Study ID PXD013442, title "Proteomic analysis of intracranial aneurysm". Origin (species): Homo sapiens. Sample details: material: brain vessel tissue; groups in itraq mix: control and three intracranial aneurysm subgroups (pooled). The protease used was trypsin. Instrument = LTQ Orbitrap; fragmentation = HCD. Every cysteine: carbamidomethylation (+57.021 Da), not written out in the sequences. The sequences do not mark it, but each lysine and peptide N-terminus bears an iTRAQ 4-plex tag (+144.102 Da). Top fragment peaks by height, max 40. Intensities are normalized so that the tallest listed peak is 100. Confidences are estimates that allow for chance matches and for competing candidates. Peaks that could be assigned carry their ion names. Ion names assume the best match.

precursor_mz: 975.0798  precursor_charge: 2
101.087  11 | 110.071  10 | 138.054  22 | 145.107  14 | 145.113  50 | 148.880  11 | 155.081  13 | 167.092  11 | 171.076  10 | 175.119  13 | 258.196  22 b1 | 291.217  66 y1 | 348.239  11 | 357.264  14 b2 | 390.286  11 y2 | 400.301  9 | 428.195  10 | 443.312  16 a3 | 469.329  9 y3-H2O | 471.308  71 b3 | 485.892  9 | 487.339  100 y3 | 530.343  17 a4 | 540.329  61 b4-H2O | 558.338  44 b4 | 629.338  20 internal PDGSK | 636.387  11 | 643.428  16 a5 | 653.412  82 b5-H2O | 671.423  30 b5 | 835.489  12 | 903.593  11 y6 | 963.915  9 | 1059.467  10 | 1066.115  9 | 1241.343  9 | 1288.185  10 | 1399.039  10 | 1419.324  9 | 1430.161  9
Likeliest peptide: LVNSLYPDGSKPVK
Probability: 99%
Error: +4.7 ppm
Matched intensity: 66%
Cleavages seen: 9 of 13
Precursor neutral mass: 1948.145 Da
Stretches of unproven order: Y6-D8, G9-K11